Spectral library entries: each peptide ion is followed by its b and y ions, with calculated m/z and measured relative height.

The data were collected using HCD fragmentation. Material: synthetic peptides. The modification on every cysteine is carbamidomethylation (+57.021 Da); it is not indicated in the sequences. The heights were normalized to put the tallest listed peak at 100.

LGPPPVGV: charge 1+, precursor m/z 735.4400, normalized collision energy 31
268.166,6 (b3);
365.218,9 (b4);
371.229,9 (y4);
462.271,2 (b5);
468.282,63 (y5);
561.340,7 (b6);
565.334,100 (y6);
618.361,5 (b7);
622.356,5 (y7)

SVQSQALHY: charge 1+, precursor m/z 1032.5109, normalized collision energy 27
187.108,2 (b2);
315.166,12 (b3);
319.140,100 (y2);
402.198,5 (b4);
432.224,36 (y3);
503.261,31 (y4);
530.257,11 (b5);
601.294,62 (b6);
631.320,10 (y5);
714.378,29 (b7);
718.352,23 (y6);
846.410,14 (y7);
851.437,89 (b8);
945.479,1 (y8)

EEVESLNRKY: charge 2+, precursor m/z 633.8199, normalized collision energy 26
259.092,80 (b2);
310.176,13 (y2);
358.161,27 (b3);
390.722,7 (y6^2);
455.243,20 (y7^2);
466.277,13 (y3);
487.203,13 (b4);
504.777,100 (y8^2);
543.283,27 (b9^2);
569.299,27 (y9^2);
580.320,33 (y4);
693.404,27 (y5);
780.436,100 (y6);
909.479,100 (y7);
957.464,13 (b8);
1008.547,53 (y8)

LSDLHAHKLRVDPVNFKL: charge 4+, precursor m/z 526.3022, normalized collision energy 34
132.102,52 (y1);
201.123,52 (b2);
260.197,84 (y2);
316.150,11 (b3);
407.265,19 (y3);
462.593,11 (b12^3);
489.293,3 (y12^3);
494.944,6 (b13^3);
512.972,3 (y13^3);
521.308,26 (y4);
544.317,3 (y9^2);
558.658,31 (y14^3);
565.981,3 (b15^3);
586.338,15 (b10^2);
596.353,29 (y15^3);
600.859,6 (y10^2);
615.004,8 (b16^3);
634.695,19 (y16^3);
657.702,10 (b17^3);
663.706,100 (y17^3);
664.906,5 (y11^2);
693.386,19 (b12^2);
717.429,56 (y6);
733.436,18 (y12^2);
741.912,10 (b13^2);
768.954,23 (y13^2);
774.389,3 (b7);
791.447,11 (b14^2);
837.484,11 (y14^2);
848.468,21 (b15^2);
902.484,3 (b8)

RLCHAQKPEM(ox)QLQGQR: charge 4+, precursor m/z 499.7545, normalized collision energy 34
175.119,13 (y1);
244.632,1 (y4^2);
270.192,2 (b2);
284.145,26 (b4^2);
301.174,2 (y5^2);
303.178,2 (y2);
319.663,10 (b5^2);
360.199,51 (y3);
365.204,2 (y6^2);
383.693,10 (b6^2);
423.206,5 (b10^3);
430.223,17 (b3);
447.740,6 (b7^2);
465.892,9 (b11^3);
477.245,2 (y12^3);
488.258,100 (y4);
503.587,3 (b12^3);
551.769,4 (y9^2);
560.788,10 (b9^2);
567.282,19 (b4);
601.342,34 (y5);
615.817,4 (y10^2);
634.305,6 (b10^2);
638.319,8 (b5);
698.335,12 (b11^2);
715.364,3 (y12^2);
729.400,10 (y6);
754.877,2 (b12^2);
766.378,12 (b6);
894.473,6 (b7);
1005.478,1 (y8);
1102.531,3 (y9)

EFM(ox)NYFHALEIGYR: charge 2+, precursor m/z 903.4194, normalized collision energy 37
175.119,44 (y1);
277.118,22 (b2);
395.204,29 (y3);
424.154,19 (b3);
479.759,15 (y8^2);
508.288,48 (y4);
637.330,25 (y5);
750.414,49 (y6);
821.452,100 (y7);
958.510,98 (y8);
1105.579,84 (y9);
1268.642,12 (y10);
1382.685,15 (y11)

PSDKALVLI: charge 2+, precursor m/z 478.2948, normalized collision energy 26
132.102,37 (y1);
185.092,5 (b2);
245.186,65 (y2);
300.119,4 (b3);
306.671,3 (b6^2);
344.254,2 (y3);
356.205,26 (b7^2);
412.747,49 (b8^2);
428.214,11 (b4);
499.251,8 (b5);
612.335,30 (b6);
656.471,1 (y6);
711.404,100 (b7);
771.497,7 (y7);
824.488,54 (b8);
858.529,17 (y8)

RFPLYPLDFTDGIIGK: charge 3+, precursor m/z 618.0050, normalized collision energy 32
147.113,3 (y1);
201.118,1 (b3^2);
204.134,15 (y2);
244.166,1 (y5^2);
304.177,4 (b2);
317.218,17 (y3);
339.192,3 (b5^2);
387.719,7 (b6^2);
430.302,1 (y4);
487.324,15 (y5);
514.314,45 (b4);
588.319,10 (y11^2);
602.351,10 (y6);
677.377,100 (b5);
703.398,16 (y7);
850.467,13 (y8);
887.514,3 (b7);
965.494,30 (y9);
1002.541,13 (b8);
1078.578,8 (y10);
1175.631,7 (y11);
1422.705,1 (b12)

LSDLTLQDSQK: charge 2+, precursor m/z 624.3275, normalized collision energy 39
147.113,35 (y1);
201.123,100 (b2);
275.171,13 (y2);
316.150,72 (b3);
362.203,64 (y3);
429.234,2 (b4);
477.230,56 (y4);
530.282,6 (b5);
605.289,40 (y5);
718.373,49 (y6);
819.421,53 (y7);
932.505,16 (y8);
1047.532,15 (y9);
1134.564,14 (y10)

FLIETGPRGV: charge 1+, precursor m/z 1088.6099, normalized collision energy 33
261.160,35 (b2);
374.244,11 (b3);
428.262,18 (y4);
485.283,21 (y5);
503.286,7 (b4);
586.331,100 (y6);
604.334,4 (b5);
661.356,5 (b6);
715.373,6 (y7);
828.457,5 (y8);
914.509,29 (b8);
941.541,3 (y9);
971.531,7 (b9)

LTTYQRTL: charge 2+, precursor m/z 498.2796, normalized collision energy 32
132.102,2 (y1);
215.139,16 (b2);
233.150,2 (y2);
340.690,5 (y5^2);
382.208,3 (b6^2);
389.251,9 (y3);
517.309,38 (y4);
680.373,44 (y5);
763.410,5 (b6);
781.420,100 (y6);
864.457,4 (b7);
882.468,39 (y7)

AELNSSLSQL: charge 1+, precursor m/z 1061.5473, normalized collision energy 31
201.087,100 (b2);
260.160,47 (y2);
314.171,90 (b3);
347.193,62 (y3);
428.214,79 (b4);
515.246,81 (b5);
602.278,51 (b6);
715.362,36 (b7);
802.394,28 (b8)

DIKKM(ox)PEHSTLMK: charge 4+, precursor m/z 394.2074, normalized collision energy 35
147.113,100 (y1);
229.118,8 (b2);
278.153,52 (y2);
290.162,4 (y5^2);
332.504,8 (b8^3);
357.213,6 (b3);
358.692,13 (y6^2);
391.237,28 (y3);
449.237,17 (y11^3);
471.739,17 (y8^2);
485.308,7 (b4);
486.932,5 (y12^3);
492.285,22 (y4);
498.253,14 (b8^2);
541.769,8 (b9^2);
579.317,22 (y5);
592.292,9 (b10^2);
609.305,7 (y10^2);
716.376,13 (y6);
942.471,8 (y8)